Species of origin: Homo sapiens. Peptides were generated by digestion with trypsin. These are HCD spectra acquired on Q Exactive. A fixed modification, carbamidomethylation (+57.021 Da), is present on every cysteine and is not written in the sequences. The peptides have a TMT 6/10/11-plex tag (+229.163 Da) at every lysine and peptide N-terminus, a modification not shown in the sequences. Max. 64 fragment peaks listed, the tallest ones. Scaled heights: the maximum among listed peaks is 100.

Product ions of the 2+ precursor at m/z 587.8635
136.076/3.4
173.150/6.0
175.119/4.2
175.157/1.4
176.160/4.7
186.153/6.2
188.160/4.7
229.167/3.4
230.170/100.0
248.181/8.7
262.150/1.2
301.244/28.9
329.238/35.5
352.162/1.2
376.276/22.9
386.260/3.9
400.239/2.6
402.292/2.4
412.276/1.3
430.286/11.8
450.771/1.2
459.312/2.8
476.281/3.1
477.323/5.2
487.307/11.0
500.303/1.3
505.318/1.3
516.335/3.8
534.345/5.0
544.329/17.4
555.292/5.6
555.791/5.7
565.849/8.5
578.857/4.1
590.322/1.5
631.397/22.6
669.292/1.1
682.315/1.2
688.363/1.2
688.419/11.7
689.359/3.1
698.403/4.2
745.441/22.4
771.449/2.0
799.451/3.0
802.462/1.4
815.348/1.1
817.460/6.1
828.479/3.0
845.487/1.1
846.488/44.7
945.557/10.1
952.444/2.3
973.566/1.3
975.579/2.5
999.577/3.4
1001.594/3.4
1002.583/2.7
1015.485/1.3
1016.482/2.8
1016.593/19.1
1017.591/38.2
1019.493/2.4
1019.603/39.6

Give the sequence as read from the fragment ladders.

The precursor ion at m/z 587.8635 carries charge 2+, so its neutral mass is 1173.712 Da.

y series, C-terminal end first, starting from the mass of water plus a proton (19.018):
y1 376.276: +357.258 = K(+229.16)
y2 477.323: +101.047 = T
y3 534.345: +57.022 = G
y4 631.397: +97.052 = P
y5 688.419: +57.022 = G
y6 745.441: +57.022 = G
y7 846.488: +101.047 = T
The gap from the last y ion to the whole peptide (MH+) is 328.23, which corresponds to V with the terminal +229.16

In the b series, reading runs from the N-terminus and begins at a proton (1.007):
b1 329.238: +328.231 = V with the terminal +229.16
b2 430.286: +101.048 = T
b3 487.307: +57.021 = G
b4 544.329: +57.022 = G
b6 698.403: +154.074 = a gap (could be G + P, in either order)
b7 799.451: +101.048 = T
Going from the last b ion to the whole peptide (MH+ minus water): 357.26 = K(+229.16)

For the matched peptide, VTGGPGTK, the calculated mass is 1173.712 Da.

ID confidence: almost certain, 99%
Interpreted peaks: 230.170 -> whole tag; 301.244 -> a1; 329.238 -> b1; 376.276 -> y1; 402.292 -> a2; 412.276 -> b2-H2O; 430.286 -> b2; 459.312 -> a3; 477.323 -> y2; 487.307 -> b3; 516.335 -> y3-H2O; 534.345 -> y3; 544.329 -> b4; 578.857 -> p-H2O++; 631.397 -> y4; 688.419 -> y5; 698.403 -> b6; 745.441 -> y6; 799.451 -> b7; 828.479 -> y7-H2O; 846.488 -> y7